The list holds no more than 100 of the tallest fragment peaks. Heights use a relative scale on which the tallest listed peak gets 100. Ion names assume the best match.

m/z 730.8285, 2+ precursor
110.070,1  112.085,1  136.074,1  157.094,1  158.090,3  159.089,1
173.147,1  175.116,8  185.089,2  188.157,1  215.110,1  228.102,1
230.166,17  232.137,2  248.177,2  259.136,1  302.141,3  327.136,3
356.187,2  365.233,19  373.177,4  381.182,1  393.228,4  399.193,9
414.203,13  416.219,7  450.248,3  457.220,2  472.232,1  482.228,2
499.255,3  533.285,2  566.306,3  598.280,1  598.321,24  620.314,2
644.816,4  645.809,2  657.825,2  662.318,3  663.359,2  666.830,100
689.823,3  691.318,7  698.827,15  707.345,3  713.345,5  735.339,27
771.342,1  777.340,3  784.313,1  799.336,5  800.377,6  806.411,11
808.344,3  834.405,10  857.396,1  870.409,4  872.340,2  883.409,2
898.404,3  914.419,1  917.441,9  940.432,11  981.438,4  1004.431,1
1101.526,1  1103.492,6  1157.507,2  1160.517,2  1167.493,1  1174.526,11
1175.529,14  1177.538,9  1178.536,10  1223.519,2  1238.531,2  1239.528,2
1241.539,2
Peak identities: 112.085 -> imm R-NH3, 136.074 -> imm Y, 158.090 -> y1-NH3, 175.116 -> y1, 215.110 -> y2-NH3, 230.166 -> whole tag, 232.137 -> y2, 302.141 -> y3-NH3, 365.233 -> a1, 393.228 -> b1, 399.193 -> y4-NH3, 416.219 -> y4, 450.248 -> b2, 499.255 -> y5-CH4SO, 533.285 -> b3-CH4SO, 598.321 -> y6-CH4SO, 620.314 -> b4-CH4SO, 662.318 -> y6, 698.827 -> p-CH4SO++, 713.345 -> y7-CH4SO, 735.339 -> b5-CH4SO, 771.342 -> a5, 777.340 -> y7, 799.336 -> b5, 800.377 -> y8-CH4SO, 834.405 -> b6-CH4SO, 870.409 -> a6, 898.404 -> b6, 981.438 -> b7-CH4SO, 1004.431 -> y10-CH4SO
Assignment: [+229.1629]-YGM[+15.9949]SDVM[+15.9949]PSGR - 99%
Modified residues: a TMT 6/10/11-plex tag on the N-terminus, oxidation on M3 and oxidation on M7; Error: -14.6 ppm; Explained intensity: 42%; Measured neutral mass: 1459.642 Da

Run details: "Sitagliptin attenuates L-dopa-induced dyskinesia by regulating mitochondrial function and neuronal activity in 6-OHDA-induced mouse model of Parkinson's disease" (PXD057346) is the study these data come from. Taxon: Mus musculus. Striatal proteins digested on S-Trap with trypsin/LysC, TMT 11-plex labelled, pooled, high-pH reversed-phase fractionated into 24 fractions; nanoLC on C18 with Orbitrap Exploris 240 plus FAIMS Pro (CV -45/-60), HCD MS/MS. Conditions of this sample: run type: fraction series; material: striatum; mixed conditions: vehicle + L-dopa and sitagliptin + L-dopa; fraction: fraction 01. Enzyme: trypsin. Spectra from Orbitrap Exploris 240, fragmentation method HCD.